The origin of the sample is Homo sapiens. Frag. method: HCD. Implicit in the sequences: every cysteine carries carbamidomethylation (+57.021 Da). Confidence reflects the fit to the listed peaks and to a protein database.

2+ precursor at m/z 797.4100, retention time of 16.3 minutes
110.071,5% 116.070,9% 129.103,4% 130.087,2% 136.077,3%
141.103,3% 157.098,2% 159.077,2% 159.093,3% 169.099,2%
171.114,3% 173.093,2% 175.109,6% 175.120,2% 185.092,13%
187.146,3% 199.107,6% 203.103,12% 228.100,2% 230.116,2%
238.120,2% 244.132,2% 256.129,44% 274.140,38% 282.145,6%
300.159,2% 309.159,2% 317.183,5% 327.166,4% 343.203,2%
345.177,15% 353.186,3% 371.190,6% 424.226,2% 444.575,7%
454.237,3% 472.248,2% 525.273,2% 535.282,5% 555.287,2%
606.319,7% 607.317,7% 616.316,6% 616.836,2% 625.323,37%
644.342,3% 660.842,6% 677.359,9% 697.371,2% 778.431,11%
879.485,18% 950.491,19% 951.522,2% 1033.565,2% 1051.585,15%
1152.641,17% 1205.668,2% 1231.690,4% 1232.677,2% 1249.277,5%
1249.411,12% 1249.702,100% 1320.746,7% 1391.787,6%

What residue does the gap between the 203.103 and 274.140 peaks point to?
A gap of 71.037 fits alanine (A), residue mass 71.037.

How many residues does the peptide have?
Length: 17 residues.

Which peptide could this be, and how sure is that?
1. TTAAPTTATTAASTTAR (0.99)

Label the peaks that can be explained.
int. AP-28 (141.103) | int. AS (159.077) | int. AP (169.099) | int. PT-28 (171.114) | int. TA (173.093) | a2 (175.109) | y1 (175.120) | b2-18 (185.092) | int. PT (199.107) | b2 (203.103) | int. AAS (230.116) | b3-18 (256.129) | b3 (274.140) | a4 (317.183) | b4-18 (327.166) | b4 (345.177) | int. APTT (371.190) | y5 (535.282) | y6 (606.319) | y13-18^2 (616.316) | y13^2 (625.323) | y14^2 (660.842) | y7 (677.359) | y10 (950.491)

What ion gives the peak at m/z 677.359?
m/z 677.359 is due to y7, that is, the last 7 residues (AASTTAR), charge 1+.

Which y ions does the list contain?
y1, y5, y6, y7, y10, y13 and y14.

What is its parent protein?
Mucin-like protein 1 (MUCL1, Q96DR8), residues 54 to 70.

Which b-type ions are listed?
b2, b3 and b4.